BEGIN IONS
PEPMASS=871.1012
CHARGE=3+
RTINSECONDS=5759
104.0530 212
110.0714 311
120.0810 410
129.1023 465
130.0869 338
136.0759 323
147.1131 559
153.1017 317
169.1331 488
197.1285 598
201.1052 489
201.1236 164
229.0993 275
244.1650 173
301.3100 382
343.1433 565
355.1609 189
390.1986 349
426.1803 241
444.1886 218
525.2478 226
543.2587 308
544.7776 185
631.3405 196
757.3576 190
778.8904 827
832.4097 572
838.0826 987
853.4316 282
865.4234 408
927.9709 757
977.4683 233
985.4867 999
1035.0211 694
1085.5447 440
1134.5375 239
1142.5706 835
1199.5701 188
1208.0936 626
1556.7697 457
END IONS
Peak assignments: y1 = 147.1131, y4 = 390.1986, y6 = 631.3405, y9^2 = 544.7776, y13 = 1556.7697, y13^2 = 778.8904, y16^2 = 927.9709, y17^2 = 985.4867, y18^2 = 1035.0211, y19^2 = 1085.5447, y20^2 = 1142.5706, y21^2 = 1208.0936, y22^3 = 838.0826, b2 = 197.1285, b5 = 543.2587, b7 = 757.3576, y1-H2O = 129.1023, y1-NH3 = 130.0869, y10-H2O = 1199.5701, b5-H2O = 525.2478, a2 = 169.1331, p-NH3^3 = 865.4234, int(PM-CO) = 201.1052, int(TV) = 201.1236, int(PM) = 229.0993, int(PMN) = 343.1433, int(PMNT) = 444.1886, imm. M = 104.0530
Proposed sequence: VPMNTVDLGQPIEEWRDLQGGEK, secure
Modified residues: none
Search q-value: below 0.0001
Neutral mass: 2610.282 Da
Stretches of unproven order: L8-Q10, P11-E14, W15-D17, L18-Q19, G20-E22

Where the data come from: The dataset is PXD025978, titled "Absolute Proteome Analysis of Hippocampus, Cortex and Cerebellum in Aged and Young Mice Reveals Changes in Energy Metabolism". The material is from Mus musculus. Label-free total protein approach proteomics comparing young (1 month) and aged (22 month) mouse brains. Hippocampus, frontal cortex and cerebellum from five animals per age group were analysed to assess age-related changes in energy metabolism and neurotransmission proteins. The sample: strain: C57BL/10J; extract: SDS lysate, MED FASP LysC and trypsin digest. The protease here was trypsin. Setup: Q Exactive HF, HCD.